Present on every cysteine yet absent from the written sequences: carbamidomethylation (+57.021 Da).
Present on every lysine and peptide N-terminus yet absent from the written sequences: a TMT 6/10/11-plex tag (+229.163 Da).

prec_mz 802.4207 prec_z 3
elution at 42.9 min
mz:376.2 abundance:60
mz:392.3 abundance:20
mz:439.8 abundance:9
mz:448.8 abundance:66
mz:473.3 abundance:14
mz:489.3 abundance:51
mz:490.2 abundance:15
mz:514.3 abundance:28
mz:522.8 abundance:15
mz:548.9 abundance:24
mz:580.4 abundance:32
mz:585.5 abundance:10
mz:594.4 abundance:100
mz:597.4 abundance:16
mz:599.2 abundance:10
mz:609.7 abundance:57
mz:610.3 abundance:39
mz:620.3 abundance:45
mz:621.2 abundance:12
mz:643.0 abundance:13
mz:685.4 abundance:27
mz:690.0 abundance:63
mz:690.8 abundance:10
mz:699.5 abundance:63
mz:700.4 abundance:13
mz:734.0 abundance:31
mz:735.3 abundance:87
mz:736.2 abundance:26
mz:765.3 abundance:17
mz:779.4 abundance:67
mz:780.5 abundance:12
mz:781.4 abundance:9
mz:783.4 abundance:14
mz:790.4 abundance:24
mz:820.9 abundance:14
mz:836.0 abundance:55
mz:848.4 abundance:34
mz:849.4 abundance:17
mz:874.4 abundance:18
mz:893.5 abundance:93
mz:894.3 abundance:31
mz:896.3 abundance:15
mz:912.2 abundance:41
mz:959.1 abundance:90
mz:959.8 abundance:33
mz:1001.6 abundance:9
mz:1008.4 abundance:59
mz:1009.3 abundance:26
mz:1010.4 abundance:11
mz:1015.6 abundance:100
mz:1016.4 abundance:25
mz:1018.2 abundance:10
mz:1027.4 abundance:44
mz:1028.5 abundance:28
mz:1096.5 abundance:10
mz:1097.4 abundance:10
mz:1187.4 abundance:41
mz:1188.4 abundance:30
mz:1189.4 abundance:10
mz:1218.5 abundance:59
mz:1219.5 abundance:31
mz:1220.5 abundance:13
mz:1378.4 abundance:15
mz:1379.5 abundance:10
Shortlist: {"SLHSELMCPICLDMLK": "99%"}
PTMs: only the fixed ones | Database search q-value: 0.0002
Explained peaks:
376.2,y1
392.3,b5++
448.8,b6++
489.3,y2
490.2,y2 isotope
514.3,b7++
594.4,b8++
609.7,y8++
620.3,y3
621.2,y3 isotope
643.0,b9++
690.0,y9++
699.5,b10++
735.3,y4
736.2,y4 isotope
765.3,b5-H2O
779.4,b11++
783.4,b5
836.0,b12++
848.4,y5
849.4,y5 isotope
893.5,b13++
896.3,b6
959.1,b14++
1008.4,y6
1009.3,y6 isotope
1015.6,b15++
1027.4,b7
1028.5,b7 isotope
1187.4,b8
1188.4,b8 isotope
1218.5,y8
1219.5,y8 isotope
1378.4,y9
1379.5,y9 isotope

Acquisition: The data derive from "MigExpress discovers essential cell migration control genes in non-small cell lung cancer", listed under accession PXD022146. Sample organism: Homo sapiens. Sample conditions: material: cultured cells (cell lysate); medium: RPMI with 10% FBS. Digestion protease: trypsin. The instrument in this experiment was Orbitrap Fusion Lumos; ions were fragmented by CID. Fragment masses are of low resolution, good to about 0.5 m/z.